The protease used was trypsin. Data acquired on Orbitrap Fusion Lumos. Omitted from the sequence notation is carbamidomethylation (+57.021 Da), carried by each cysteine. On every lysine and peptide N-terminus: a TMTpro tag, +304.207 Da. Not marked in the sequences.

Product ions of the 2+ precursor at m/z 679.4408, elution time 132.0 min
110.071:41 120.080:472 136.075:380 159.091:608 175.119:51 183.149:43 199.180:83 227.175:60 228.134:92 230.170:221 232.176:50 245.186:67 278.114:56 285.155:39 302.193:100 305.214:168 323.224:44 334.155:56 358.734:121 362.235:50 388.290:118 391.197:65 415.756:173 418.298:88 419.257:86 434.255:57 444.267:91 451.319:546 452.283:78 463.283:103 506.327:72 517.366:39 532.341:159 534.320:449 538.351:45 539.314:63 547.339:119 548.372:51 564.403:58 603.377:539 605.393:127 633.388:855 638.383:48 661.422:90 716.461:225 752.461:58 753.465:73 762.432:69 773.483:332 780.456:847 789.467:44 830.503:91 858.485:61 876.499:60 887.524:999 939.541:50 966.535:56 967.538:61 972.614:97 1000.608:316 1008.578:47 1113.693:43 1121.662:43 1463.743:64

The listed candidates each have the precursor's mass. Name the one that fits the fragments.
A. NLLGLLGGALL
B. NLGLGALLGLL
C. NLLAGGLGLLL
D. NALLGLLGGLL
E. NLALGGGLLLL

E, that is, NLALGGGLLLL.

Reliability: firm, 99%
Peak labels:
y2-H2O	227.175
int LGG	228.134
y2	245.186
int LGGG	285.155
whole tag	305.214
b1	419.257
b2	532.341
b3	603.377
b4	716.461
b5	773.483
b6	830.503
b7	887.524
a8	972.614
b8	1000.608
b9	1113.693